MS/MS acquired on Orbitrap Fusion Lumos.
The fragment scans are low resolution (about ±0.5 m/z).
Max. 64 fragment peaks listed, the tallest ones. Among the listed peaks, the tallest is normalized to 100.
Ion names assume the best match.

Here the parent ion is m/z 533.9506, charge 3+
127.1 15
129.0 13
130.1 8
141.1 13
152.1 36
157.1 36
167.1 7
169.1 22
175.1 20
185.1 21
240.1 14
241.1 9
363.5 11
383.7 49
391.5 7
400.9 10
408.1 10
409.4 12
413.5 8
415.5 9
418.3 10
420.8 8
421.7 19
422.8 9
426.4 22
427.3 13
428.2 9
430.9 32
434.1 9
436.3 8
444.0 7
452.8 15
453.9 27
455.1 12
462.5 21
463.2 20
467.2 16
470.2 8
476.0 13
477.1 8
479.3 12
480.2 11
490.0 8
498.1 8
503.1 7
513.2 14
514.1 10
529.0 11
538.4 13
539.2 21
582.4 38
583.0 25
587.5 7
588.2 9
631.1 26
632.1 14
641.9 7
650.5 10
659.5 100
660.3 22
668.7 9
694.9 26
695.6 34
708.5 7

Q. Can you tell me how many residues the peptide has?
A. The peptide is 15 residues long.

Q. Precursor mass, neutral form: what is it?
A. That works out to 1598.830 Da: (m/z − 1.00728) × 3.

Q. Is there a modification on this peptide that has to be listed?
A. Yes, this peptide carries phosphorylation on S9.

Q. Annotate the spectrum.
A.
mz,ion
152.1,y2++
157.1,a2+ or y1-H2O+
167.1,b2-H2O+
175.1,y1+
185.1,b2+
383.7,y6++
453.9,y8-H3PO4++ or y12+++
503.1,y8++
513.2,y4+
582.4,y11-H3PO4++
659.5,y13-H3PO4++
708.5,y13++

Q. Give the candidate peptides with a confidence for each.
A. LAGPSGLAS[Phospho]PRPLQR
Conf.: almost certain, 99%